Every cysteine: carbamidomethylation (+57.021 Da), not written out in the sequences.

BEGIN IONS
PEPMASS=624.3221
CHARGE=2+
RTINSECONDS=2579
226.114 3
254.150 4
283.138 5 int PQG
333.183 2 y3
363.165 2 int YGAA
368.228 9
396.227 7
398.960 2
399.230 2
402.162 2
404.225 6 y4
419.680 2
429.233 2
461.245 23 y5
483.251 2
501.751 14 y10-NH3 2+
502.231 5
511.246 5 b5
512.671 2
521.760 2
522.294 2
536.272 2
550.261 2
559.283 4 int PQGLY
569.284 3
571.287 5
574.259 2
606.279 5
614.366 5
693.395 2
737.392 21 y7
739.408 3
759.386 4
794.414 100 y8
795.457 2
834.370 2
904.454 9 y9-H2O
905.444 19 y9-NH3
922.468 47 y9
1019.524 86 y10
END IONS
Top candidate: LDPQGLYGAASR
How sure: 0.99
Also possible: none
Mods: none
Molecular formula: C54H86N16O18
Monoisotopic mass: 1246.6306 Da
Precursor error: -0.8 ppm
Explained intensity: 81%
Bonds covered: 7 of 11

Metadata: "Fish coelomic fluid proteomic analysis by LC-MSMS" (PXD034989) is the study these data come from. Proteolytic enzyme: trypsin. Recorded on timsTOF Pro.